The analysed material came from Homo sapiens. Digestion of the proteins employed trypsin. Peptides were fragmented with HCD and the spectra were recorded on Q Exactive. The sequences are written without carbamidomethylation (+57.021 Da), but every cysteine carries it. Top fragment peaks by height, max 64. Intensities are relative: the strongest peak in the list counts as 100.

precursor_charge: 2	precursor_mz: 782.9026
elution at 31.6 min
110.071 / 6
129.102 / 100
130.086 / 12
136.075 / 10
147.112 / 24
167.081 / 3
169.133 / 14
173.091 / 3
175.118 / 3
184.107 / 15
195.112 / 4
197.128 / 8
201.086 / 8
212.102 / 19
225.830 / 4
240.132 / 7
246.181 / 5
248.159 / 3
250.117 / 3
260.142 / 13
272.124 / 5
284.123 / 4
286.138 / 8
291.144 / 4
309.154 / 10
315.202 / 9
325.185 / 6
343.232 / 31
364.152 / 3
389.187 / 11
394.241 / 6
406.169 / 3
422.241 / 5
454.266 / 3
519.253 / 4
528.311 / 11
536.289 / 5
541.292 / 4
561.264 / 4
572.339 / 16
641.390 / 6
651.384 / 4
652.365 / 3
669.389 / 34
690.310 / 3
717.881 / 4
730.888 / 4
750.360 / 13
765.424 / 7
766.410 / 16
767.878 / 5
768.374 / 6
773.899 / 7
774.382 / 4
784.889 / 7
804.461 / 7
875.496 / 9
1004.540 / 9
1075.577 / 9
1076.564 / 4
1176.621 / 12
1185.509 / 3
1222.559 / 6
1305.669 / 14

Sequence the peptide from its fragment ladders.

Precursor neutral mass is 1563.791 Da (m/z 782.9026, charge state 2+).

y ladder as read from the C-terminus, with water plus a proton (19.018) as the base:
y1 147.112: +128.094 = K
y2 246.181: +99.069 = V
y3 343.232: +97.051 = P
y5 528.311: +185.079 = possibly A + N, or G + Q
y6 641.390: +113.079 = L/I
y7 804.461: +163.071 = Y
y8 875.496: +71.035 = A
y9 1004.540: +129.044 = E
y10 1075.577: +71.037 = A
y11 1176.621: +101.044 = T
y12 1305.669: +129.048 = E
Remaining mass between the last y ion and MH+: 259.13 = possibly K + M

b series read N-terminus first; origin at a proton (1.007):
b2 260.142: +259.135 = possibly K + M
b3 389.187: +129.045 = E
b5 561.264: +172.077 = possibly A + T
b6 690.310: +129.046 = E
b ion 1222.559: +532.249 = an unread stretch
Mass difference, last b ion to MH+ minus H2O: 324.23 = an unread stretch

These steps get as far as <gap 259.135>ETAEAYL<gap 185.079>PVK, leaving the gaps open. Any L could be I.

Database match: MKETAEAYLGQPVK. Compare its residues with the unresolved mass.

259.135: MK, 259.135 by calculation
185.079: GQ, 185.080 by calculation
The peptide's calculated mass is 1563.797 Da.

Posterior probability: 0.99
Marked peaks: 129.102 -> y1-18, 130.086 -> y1-17, 136.075 -> Imm-Y, 147.112 -> y1, 246.181 -> y2, 260.142 -> b2, 272.124 -> internal AEA, 325.185 -> internal QPV, 343.232 -> y3, 364.152 -> internal EAY, 389.187 -> b3, 454.266 -> y4-17, 519.253 -> b9^2, 528.311 -> y5, 561.264 -> b5, 641.390 -> y6, 690.310 -> b6, 773.899 -> p-18^2, 774.382 -> p-17^2, 804.461 -> y7, 875.496 -> y8, 1004.540 -> y9, 1075.577 -> y10, 1176.621 -> y11, 1222.559 -> b11, 1305.669 -> y12